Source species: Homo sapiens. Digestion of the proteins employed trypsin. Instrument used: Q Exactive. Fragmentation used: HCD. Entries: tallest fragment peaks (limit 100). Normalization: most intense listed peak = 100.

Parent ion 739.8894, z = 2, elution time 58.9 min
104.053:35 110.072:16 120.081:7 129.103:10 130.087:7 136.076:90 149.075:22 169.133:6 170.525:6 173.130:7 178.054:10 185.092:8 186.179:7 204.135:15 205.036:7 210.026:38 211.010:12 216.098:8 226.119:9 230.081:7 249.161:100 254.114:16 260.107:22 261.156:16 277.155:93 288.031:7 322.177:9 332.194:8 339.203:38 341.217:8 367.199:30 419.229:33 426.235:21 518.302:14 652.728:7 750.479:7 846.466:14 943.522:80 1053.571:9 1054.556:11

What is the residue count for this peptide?
13 residues long.

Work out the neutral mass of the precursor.
First m/z − 1.00728, then × 2: 1477.764 Da.

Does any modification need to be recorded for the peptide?
None.

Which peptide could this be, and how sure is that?
1. YLMQPSLQVSQGK, probability 99%

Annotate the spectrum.
* 204.14 = y2
* 332.19 = y3
* 419.23 = y4
* 846.47 = y8
* 943.52 = y9
* 277.16 = b2
* 129.10 = y1-H2O
* 130.09 = y1-NH3
* 1053.57 = y10-H2O
* 1054.56 = y10-NH3
* 249.16 = a2
* 185.09 = int. PS
* 216.10 = int. SQ
* 226.12 = int. QP
* 260.11 = int. MQ
* 341.22 = int. LQV
* 426.24 = int. QPSL
* 104.05 = immonium M
* 136.08 = immonium Y

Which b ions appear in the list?
b2.